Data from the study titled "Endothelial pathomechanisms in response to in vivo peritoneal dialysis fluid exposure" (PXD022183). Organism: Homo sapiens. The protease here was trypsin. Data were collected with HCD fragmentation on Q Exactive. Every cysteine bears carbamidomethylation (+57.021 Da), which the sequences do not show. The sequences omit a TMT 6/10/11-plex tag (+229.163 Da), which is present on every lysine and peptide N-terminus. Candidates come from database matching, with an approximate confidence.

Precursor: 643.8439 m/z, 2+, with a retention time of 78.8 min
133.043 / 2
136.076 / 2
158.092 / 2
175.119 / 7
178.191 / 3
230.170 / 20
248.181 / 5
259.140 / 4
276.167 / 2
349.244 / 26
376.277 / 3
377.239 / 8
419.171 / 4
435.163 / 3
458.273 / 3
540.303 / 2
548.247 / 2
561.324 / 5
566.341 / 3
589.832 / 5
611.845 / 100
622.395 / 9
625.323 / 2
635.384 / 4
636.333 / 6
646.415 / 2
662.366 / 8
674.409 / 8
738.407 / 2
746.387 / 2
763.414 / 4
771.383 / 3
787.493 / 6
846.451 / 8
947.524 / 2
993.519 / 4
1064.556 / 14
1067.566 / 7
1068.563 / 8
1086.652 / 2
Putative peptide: FM(+15.99)TILCTR (confidence 0.99)
Modifications: oxidation on M2; Molecular formula: C53[13C]4H96N13[15N]O15S2; Monoisotopic mass: 1285.6726 Da; Precursor error: +0.5 ppm; Matched intensity: 73%; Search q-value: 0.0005; Source protein: Annexin A6 (ANXA6, P08133); Residues: 547-554; Organism: Homo sapiens; Neutral mass: 1285.673 Da; Residues the ladder does not order: L5-C6
Identified fragments: 611.845 p-CH4SO++, 349.244 a1, 230.170 cleaved tag, 674.409 b4-CH4SO, 377.239 b1, 846.451 y7-CH4SO, 662.366 y5, 175.119 y1, 787.493 b5-CH4SO, 561.324 b3-CH4SO, 993.519 b6-H2O, 259.140 y2-NH3, 763.414 y6, 419.171 y3-NH3, 738.407 b4, 158.092 y1-NH3, 625.323 b3, 133.043 immonium C(cam), 276.167 y2, 746.387 y6-NH3, 947.524 b6-CH4SO